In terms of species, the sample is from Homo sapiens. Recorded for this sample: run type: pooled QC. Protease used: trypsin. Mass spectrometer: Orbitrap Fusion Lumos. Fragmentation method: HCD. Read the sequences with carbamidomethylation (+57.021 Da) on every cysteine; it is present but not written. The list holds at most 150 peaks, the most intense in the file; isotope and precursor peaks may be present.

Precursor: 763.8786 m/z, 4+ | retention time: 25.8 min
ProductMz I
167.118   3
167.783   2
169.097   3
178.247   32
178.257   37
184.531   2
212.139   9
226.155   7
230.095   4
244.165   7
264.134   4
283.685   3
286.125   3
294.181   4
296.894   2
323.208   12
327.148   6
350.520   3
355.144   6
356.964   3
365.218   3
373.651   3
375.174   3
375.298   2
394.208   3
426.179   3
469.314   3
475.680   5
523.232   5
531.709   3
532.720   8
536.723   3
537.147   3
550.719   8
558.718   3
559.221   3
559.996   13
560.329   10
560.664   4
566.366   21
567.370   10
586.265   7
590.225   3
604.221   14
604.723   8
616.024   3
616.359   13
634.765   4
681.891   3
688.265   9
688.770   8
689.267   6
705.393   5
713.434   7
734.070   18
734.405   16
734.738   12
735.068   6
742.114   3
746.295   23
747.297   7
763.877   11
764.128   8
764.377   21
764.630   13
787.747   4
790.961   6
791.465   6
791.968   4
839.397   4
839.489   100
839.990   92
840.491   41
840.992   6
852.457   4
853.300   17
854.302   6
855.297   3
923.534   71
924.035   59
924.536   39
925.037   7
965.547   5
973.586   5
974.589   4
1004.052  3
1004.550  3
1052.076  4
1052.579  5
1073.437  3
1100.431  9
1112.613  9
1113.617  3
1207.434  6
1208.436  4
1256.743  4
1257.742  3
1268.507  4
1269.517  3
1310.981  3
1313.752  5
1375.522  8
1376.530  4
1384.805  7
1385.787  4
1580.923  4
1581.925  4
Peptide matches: unidentified
Precursor neutral mass: 3051.485 Da